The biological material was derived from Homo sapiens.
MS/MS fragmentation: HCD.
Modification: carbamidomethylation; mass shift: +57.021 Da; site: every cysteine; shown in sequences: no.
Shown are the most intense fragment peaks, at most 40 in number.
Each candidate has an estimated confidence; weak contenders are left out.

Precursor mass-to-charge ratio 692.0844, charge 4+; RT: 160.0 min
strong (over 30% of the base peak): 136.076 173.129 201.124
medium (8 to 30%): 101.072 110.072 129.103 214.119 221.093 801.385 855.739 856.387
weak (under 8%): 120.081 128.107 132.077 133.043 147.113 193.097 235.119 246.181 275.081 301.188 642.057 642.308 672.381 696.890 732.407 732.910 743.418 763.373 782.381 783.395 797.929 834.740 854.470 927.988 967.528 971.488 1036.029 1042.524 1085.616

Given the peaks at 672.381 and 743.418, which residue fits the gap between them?
The match is alanine (A): gap 71.037, residue mass 71.037.

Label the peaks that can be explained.
m/z 101.07: Imm-Q
m/z 110.07: Imm-H
m/z 129.10: y1-H2O
m/z 133.04: Imm-C(cam)
m/z 136.08: Imm-Y
m/z 147.11: y1
m/z 173.13: a2
m/z 193.10: int(YG-CO)
m/z 201.12: b2
m/z 221.09: int(YG)
m/z 275.08: int(GGC)
m/z 301.19: y3
m/z 642.06: y24(4+)
m/z 642.31: y24(4+) isotope
m/z 672.38: y6
m/z 696.89: y13(2+)
m/z 732.41: y14(2+)
m/z 732.91: y14(2+) isotope
m/z 743.42: y7
m/z 763.37: y21(3+)
m/z 782.38: y22(3+)
m/z 797.93: y15(2+)
m/z 801.39: y23(3+)
m/z 854.47: y16(2+)
m/z 855.74: y24(3+)
m/z 927.99: y17(2+)
m/z 967.53: y9-NH3
m/z 1036.03: y19(2+)
m/z 1085.62: y10

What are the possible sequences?
TVYGGGCSEM[Oxidation]LMAHAVTQLANRTPGK
Confidence in the match: 98%